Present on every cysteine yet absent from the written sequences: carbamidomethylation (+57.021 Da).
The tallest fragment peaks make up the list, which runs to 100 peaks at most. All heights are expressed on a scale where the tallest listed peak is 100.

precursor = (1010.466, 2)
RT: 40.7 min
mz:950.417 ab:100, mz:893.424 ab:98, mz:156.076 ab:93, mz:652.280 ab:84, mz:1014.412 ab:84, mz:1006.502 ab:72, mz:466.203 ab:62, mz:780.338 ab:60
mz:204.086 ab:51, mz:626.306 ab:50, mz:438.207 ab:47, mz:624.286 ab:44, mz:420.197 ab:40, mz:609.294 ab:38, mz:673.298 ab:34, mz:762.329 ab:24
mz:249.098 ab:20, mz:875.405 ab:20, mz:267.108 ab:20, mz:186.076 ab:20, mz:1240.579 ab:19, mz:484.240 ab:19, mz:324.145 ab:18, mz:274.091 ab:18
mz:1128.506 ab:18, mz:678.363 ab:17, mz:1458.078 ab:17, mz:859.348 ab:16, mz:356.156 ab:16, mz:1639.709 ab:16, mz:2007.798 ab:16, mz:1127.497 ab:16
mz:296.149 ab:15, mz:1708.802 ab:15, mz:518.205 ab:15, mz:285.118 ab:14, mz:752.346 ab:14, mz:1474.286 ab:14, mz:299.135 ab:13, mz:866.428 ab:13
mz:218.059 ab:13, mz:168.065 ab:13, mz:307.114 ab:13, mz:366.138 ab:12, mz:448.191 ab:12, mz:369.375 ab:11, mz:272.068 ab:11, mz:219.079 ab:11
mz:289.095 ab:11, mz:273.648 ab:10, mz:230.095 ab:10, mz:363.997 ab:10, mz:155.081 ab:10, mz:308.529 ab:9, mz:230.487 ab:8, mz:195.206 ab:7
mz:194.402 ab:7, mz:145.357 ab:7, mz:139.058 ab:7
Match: EAQHWQLLPEDGIM(ox)AEH
Confidence in the match: 99%
Lower-ranked matches: none
Mods: oxidation on M14 | Chemical formula: C88H130N24O29S | Calculated mass: 2018.9156 Da | Matched intensity: 66% | Backbone bonds with an ion: 9 of 16 | From protein: Semaphorin-7A (SEMA7A, O75326) | Position in protein: 623-639 | Measured neutral mass: 2018.917 Da
Interpreted peaks:
950.417 → y9-CH4SO+
893.424 → b7+
156.076 → y1+
652.280 → b5+
1014.412 → y9+
1006.502 → b8+
466.203 → b4+
780.338 → b6+
438.207 → a4+
624.286 → a5+
609.294 → y6-CH4SO+
673.298 → y6+
762.329 → b6-H2O+
875.405 → b7-H2O+
267.108 → y2-H2O+
1240.579 → y11+
324.145 → HW internal
1128.506 → y10+ isotope
356.156 → y3+
1127.497 → y10+
296.149 → HW-CO internal
285.118 → y2+
752.346 → a6+
448.191 → b4-H2O+
219.079 → M(ox)A internal

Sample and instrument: Sample origin: Homo sapiens. Sample conditions: strain: MDA-MB-231; material: conditioned medium (secretome); method: SILAC, Q Exactive. The technique used to fragment the peptides was HCD.